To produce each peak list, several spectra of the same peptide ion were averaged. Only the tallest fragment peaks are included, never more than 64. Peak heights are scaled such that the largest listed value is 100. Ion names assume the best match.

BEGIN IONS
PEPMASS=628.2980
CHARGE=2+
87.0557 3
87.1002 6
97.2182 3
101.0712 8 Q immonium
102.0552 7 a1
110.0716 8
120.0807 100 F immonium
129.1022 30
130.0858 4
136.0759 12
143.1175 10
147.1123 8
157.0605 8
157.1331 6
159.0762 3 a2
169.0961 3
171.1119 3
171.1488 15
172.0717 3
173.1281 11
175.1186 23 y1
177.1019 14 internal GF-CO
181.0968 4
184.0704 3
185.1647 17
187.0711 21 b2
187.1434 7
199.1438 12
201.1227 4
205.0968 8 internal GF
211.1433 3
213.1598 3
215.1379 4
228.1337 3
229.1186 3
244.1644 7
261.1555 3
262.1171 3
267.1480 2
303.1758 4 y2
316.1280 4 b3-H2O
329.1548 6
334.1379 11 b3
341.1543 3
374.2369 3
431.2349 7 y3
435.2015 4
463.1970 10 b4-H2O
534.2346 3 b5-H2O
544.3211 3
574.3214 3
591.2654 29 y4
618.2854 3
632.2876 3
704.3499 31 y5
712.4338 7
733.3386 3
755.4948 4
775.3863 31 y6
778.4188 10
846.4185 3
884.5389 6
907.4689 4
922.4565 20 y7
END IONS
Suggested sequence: EGFFAIC(cam)QQR [99%]
Calculated mass: 1254.5815 Da
From protein: Putative Lon protease homolog (ycbZ, P75867)
Residues: 483-492
Protein's organism: Escherichia coli

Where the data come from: Derived from Escherichia coli. Note that fragmentation was by HCD.